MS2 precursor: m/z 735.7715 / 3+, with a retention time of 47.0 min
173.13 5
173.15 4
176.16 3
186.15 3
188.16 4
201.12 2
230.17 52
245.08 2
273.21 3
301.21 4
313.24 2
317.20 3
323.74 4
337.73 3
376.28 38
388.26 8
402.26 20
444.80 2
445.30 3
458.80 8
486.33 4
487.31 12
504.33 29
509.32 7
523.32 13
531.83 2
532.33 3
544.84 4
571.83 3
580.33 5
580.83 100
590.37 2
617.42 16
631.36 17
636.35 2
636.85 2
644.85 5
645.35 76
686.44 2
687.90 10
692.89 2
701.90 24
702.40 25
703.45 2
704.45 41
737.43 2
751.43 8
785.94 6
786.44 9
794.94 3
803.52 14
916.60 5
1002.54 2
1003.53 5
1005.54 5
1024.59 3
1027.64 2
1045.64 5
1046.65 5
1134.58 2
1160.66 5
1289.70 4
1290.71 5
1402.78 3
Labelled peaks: none
Peptide call: no confident match

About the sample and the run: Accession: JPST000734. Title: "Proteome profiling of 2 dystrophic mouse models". The sample was obtained from Mus musculus. Sample details: strain: C57BL/6 background; material: tibialis anterior muscle; health: mixed: healthy and Duchenne muscular dystrophy models; time: 80 weeks of age; multiplexed genotypes: wild type, mdx, mdx52 (3 mice each); fraction: IEF fraction 48. The protease used was trypsin. Tandem mass spectra were obtained on Q Exactive by means of HCD fragmentation.